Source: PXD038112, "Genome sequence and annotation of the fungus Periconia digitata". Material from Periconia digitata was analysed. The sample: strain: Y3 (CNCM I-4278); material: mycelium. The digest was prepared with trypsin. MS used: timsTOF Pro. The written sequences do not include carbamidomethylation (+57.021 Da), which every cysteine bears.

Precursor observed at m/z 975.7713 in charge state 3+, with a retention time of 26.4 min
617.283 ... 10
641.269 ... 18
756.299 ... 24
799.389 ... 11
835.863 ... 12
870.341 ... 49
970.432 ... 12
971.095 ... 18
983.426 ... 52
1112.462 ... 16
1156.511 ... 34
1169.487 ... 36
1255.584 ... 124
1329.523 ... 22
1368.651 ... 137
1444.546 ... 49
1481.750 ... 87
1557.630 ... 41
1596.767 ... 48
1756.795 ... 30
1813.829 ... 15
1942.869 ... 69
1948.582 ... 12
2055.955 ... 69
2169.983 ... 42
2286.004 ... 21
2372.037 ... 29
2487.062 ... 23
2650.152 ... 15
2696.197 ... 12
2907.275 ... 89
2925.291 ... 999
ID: TQSGDKPQQDAVIIDCGELNDSDYEK (99%)
Modified residues: only the fixed ones; Monoisotopic mass: 2924.2982 Da; Precursor mass error: -2.1 ppm; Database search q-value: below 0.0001; Neutral mass: 2924.292 Da
What each peak is:
641.269	y5
756.299	y6 +D
870.341	y7 +N
983.426	y8 +L
1112.462	y9 +E
1169.487	y10 +G
1329.523	y11 +C
1444.546	y12 +D
1557.630	y13 +I
835.863	y14^2 +I
2696.197	y24
617.283	b6
1156.511	b11
1255.584	b12 +V
1368.651	b13 +I
1481.750	b14 +I
1596.767	b15 +D
1756.795	b16 +C
1813.829	b17 +G
1942.869	b18 +E
2055.955	b19 +L
2169.983	b20 +N
2372.037	b22 +DS
2487.062	b23 +D
2650.152	b24 +Y
2925.291	prec